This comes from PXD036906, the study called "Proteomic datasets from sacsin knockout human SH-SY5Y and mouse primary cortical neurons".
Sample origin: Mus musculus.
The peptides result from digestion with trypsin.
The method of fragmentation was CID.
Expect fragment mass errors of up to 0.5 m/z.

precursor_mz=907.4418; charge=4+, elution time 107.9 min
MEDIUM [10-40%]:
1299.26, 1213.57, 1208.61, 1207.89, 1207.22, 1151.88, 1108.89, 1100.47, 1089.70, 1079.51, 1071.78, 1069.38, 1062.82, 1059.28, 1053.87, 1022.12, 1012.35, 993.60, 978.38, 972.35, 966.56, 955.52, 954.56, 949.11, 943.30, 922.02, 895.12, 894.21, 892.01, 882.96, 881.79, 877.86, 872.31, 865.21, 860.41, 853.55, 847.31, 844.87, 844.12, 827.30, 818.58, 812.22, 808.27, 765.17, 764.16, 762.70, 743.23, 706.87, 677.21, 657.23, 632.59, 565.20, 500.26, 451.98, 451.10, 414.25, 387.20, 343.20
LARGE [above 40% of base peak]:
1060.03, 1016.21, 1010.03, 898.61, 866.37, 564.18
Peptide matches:
  [TMT6plex]-LADQC[Trioxidation]TGLQGFLVFHSFGGGTGSGFTSLLM[Oxidation]ER, fairly confident, 85%
Modified residues: a TMT 6/10/11-plex tag on the N-terminus, trioxidation on C5 and oxidation on M30
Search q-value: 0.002
Identified fragments:
| m/z | ion |
|---|---|
| 343.20 | b1 |
| 414.25 | b2 |
| 451.10 | y3 |
| 451.98 | y3+i |
| 564.18 | y4 |
| 565.20 | y4+i |
| 657.23 | b4 |
| 677.21 | y5 |
| 743.23 | y15^2 |
| 764.16 | y6 |
| 765.17 | y6+i |
| 808.27 | b5 |
| 847.31 | y7-18 |
| 860.41 | y17^2 |
| 865.21 | y7 |
| 954.56 | b15^2 |
| 1012.35 | y8 |
| 1069.38 | y9 |
| 1071.78 | b17^2 or y30^3 |
| 1079.51 | b8 |
| 1108.89 | y21^2 |
| 1213.57 | y11 |